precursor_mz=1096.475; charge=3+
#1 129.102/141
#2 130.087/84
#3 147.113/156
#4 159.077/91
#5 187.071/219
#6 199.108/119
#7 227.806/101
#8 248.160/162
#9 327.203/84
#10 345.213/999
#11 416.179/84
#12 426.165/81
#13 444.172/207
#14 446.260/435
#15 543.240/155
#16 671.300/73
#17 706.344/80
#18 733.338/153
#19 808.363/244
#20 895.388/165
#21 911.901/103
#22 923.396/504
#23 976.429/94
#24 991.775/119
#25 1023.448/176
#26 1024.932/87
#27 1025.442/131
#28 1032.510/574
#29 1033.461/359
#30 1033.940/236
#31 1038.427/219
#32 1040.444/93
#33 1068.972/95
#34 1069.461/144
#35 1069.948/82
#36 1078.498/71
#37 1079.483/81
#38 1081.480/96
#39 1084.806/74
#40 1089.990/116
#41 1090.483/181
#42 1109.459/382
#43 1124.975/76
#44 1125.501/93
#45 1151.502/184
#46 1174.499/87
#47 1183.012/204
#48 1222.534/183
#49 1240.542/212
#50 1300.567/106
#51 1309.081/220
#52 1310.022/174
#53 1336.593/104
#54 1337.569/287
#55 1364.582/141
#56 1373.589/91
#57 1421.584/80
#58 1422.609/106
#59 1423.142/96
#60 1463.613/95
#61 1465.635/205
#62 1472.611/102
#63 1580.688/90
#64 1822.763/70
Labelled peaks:
  129.102 y1-H2O
  130.087 y1-NH3
  147.113 y1
  159.077 a2
  187.071 b2
  199.108 TP internal
  248.160 y2
  327.203 y3-H2O
  345.213 y3
  416.179 a5
  426.165 b5-H2O
  444.172 b5
  446.260 y4
  543.240 b6
  671.300 b7
  706.344 y6
  733.338 y13 2+
  808.363 b8
  895.388 b9
  923.396 y8
  976.429 y17 2+
  1023.448 b10
  1024.932 b19-NH3 2+
  1025.442 b19-NH3 2+ 13C
  1033.461 b19 2+
  1038.427 y9
  1040.444 y18 2+
  1068.972 y19 2+
  1081.480 b20-NH3 2+
  1089.990 b20 2+
  1090.483 p-H2O 3+
  1109.459 y10
  1125.501 b21 2+
  1151.502 b11
  1174.499 b22-NH3 2+
  1183.012 b22 2+
  1222.534 y11
  1240.542 y22 2+
  1300.567 y23-NH3 2+
  1309.081 y23 2+
  1336.593 b13
  1337.569 y12
  1364.582 y24-NH3 2+
  1421.584 b26 2+
  1422.609 y25 2+
  1463.613 b27-NH3 2+
  1465.635 b14
  1580.688 y14
  1822.763 b17
Putative peptide: GEEGAVQHSQQGQENQDKDIADGC[+57.0215]METPTK
Chance of being right: 0.99
Lower-ranked matches: none
Molecular formula: C130H207N41O55S2
Theoretical neutral mass: 3286.4103 Da
Backbone bonds with an ion: 23 of 29
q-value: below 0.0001
Organism: Mus musculus
Measured neutral mass: 3286.403 Da

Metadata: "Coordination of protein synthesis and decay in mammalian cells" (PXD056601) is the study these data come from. This one is from Mus musculus. Proteins were proteolysed with trypsin. MS instrument: Orbitrap Exploris 480 | fragmentation: HCD.